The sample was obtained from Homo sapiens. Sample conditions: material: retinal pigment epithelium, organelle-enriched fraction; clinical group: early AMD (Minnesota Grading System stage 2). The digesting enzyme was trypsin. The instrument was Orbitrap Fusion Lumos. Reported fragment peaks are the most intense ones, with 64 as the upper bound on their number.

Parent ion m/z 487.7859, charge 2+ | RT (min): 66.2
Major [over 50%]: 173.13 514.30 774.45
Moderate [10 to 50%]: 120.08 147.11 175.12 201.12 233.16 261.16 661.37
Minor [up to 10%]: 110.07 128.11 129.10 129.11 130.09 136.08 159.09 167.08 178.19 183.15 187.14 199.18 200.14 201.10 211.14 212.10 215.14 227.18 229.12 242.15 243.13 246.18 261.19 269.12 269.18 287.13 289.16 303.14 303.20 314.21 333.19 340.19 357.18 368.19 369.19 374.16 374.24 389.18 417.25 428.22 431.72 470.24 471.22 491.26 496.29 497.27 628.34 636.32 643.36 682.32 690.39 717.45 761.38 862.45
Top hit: SILFPNGVK
Reliability: very high, 99%
Bond coverage: 7 of 8
Taxon: Homo sapiens
Assigned peaks:
mz,ion
147.11,y1
246.18,y2
303.20,y3
417.25,y4
514.30,y5
661.37,y6
774.45,y7
201.12,b2
314.21,b3
129.10,y1-H2O
130.09,y1-NH3
497.27,y5-NH3
173.13,a2
199.18,int(IL-CO)
212.10,int(PN)
227.18,int(IL)
233.16,int(LF-CO)
261.16,int(LF)
269.12,int(PNG)
368.19,int(PNGV)
374.24,int(ILF)
120.08,immonium F